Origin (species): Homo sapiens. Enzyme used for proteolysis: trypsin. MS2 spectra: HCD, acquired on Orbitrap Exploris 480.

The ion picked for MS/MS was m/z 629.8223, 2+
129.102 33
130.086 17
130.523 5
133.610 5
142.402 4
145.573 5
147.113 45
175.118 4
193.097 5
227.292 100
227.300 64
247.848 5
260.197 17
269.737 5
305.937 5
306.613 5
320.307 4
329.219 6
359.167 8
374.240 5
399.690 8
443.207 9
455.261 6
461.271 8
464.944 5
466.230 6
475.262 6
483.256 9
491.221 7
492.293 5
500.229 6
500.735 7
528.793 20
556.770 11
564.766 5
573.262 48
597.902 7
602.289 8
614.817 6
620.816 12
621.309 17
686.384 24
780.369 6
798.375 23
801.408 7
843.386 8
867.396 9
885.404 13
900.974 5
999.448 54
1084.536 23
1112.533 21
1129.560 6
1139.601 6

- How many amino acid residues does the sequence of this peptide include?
  It contains 12 residues.

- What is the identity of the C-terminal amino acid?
  The residue is lysine (K).

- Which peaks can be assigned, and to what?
  m/z 147.113: y1 +K
m/z 260.197: y2 +L
m/z 374.240: y3 +N
m/z 461.271: y4 +S
m/z 686.384: y7 +GPA
m/z 801.408: y8 +D
m/z 528.793: y10^2 +RV
m/z 359.167: b3 +SDR
m/z 573.262: b5 +VD
m/z 798.375: b8 +GPA
m/z 399.690: b8^2
m/z 885.404: b9 +S
m/z 443.207: b9^2
m/z 999.448: b10 +N
m/z 500.229: b10^2
m/z 1112.533: b11 +L
m/z 556.770: b11^2
m/z 129.102: y1-18
m/z 130.086: y1-17
m/z 780.369: b8-18
m/z 867.396: b9-18
m/z 491.221: b10-18^2
m/z 1084.536: a11
m/z 620.816: precursor-18^2
m/z 621.309: precursor-17^2
m/z 483.256: internal PASNL
m/z 500.735: b10^2 M+1

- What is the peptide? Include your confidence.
  SDRVDGPASNLK, 99%